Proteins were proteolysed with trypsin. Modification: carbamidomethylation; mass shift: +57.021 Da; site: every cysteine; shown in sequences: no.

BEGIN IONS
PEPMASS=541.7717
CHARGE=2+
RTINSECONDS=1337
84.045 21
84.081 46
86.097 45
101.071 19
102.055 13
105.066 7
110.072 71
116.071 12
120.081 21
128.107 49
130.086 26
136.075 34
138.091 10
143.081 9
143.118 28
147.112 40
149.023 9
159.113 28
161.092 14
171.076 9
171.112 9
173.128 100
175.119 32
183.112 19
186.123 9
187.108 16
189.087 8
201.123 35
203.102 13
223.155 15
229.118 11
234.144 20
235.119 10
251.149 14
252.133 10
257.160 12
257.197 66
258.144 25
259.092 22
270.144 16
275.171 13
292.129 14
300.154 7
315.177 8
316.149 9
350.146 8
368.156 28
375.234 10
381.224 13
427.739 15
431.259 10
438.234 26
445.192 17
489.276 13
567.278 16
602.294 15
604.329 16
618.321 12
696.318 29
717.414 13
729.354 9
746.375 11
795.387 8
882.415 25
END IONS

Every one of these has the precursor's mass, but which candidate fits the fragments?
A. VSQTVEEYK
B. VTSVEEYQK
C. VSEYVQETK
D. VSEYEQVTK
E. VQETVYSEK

Option B. Ion matches (b and y): 2 for A, 8 for B, 4 for C, 4 for D and 1 for E.

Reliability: 99%
Assignments: 147.112 is y1, 275.171 is y2, 438.234 is y3, 567.278 is y4, 696.318 is y5, 795.387 is y6, 882.415 is y7, 201.123 is b2, 130.086 is y1-17, 257.160 is y2-18, 258.144 is y2-17, 183.112 is b2-18, 270.144 is b3-18, 173.128 is a2, 316.149 is internal SVE, 445.192 is internal SVEE, 84.045 is immonium E-18, 84.081 is immonium K-17, 101.071 is immonium Q, 102.055 is immonium E, 136.075 is immonium Y